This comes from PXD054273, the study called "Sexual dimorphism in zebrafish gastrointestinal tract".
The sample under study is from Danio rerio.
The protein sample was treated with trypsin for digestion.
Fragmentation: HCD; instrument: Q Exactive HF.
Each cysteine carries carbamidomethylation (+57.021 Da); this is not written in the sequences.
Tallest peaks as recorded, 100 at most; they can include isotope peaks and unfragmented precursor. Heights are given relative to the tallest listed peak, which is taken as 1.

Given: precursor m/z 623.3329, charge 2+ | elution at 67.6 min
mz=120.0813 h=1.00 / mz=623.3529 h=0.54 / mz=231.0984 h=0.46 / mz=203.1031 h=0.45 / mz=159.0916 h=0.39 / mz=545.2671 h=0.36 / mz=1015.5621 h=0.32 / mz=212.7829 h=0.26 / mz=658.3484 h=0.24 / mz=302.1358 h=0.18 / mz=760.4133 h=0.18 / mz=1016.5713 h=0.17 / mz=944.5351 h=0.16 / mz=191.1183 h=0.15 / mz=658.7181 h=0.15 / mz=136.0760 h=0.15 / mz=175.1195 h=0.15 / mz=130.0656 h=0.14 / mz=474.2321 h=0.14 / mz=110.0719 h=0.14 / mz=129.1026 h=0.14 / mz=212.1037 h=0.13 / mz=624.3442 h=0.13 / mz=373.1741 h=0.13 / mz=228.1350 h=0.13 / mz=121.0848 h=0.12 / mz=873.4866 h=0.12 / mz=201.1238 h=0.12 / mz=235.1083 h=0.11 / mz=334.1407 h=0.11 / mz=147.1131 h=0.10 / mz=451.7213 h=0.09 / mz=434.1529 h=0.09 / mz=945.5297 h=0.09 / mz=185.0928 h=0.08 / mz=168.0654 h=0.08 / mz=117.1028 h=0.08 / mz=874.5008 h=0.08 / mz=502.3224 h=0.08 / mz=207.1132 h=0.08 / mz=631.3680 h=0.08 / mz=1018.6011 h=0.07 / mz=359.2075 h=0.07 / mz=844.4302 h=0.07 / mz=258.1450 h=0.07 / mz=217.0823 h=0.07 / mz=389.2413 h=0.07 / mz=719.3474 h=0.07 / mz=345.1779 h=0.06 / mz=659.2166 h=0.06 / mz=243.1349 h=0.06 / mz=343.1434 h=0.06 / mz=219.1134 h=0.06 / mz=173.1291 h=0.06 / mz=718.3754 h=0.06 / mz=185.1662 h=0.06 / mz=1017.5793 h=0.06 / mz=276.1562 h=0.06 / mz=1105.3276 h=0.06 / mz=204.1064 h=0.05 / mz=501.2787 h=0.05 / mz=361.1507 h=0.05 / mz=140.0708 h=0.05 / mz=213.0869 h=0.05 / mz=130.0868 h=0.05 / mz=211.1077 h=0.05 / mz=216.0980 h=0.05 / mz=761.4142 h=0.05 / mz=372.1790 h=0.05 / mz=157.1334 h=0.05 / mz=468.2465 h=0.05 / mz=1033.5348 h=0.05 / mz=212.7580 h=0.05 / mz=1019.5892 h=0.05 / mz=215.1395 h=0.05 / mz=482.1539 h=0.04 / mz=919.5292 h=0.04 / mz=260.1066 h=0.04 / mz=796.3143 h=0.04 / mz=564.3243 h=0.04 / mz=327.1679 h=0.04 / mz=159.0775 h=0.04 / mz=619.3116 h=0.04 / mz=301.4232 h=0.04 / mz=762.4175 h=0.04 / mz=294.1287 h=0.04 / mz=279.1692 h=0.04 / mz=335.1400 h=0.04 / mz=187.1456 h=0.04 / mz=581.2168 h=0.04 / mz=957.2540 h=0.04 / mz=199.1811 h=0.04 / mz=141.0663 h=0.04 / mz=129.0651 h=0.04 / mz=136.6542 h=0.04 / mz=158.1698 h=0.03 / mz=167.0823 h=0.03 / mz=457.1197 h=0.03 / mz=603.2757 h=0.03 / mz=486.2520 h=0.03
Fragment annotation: y1 +K at 147.11 | y2 +E at 276.16 | y3 +L at 389.24 | y4 +L at 502.32 | y5 +E at 631.37 | y6 +E at 760.41 | y7 +I at 873.49 | y8 +A at 944.54 | y9 +A at 1015.56 | b2 +TE at 231.10 | b3 +A at 302.14 | b4 +A at 373.17 | b5 +I at 486.25 | y1-H2O at 129.10 | y1-NH3 at 130.09 | y2-H2O at 258.15 | b2-H2O at 213.09 | b5-H2O at 468.25 | a2 at 203.10 | a4 at 345.18 | int IEE at 372.18 | a2 iso1 at 204.11 | y6 iso1 at 761.41 | y6 iso2 at 762.42 | y9 iso1 at 1016.57 | y9 iso2 at 1017.58
Likeliest peptide: TEAAIEELLEK
Conf.: 0.99
Mods: none
Elemental formula: C54H92N12O21
Calculated mass: 1244.6500 Da
Error: +1.0 ppm
Share of listed intensity explained: 30%
Bond coverage: 9 of 10
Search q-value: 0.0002
Protein's organism: Danio rerio
Measured neutral mass: 1244.651 Da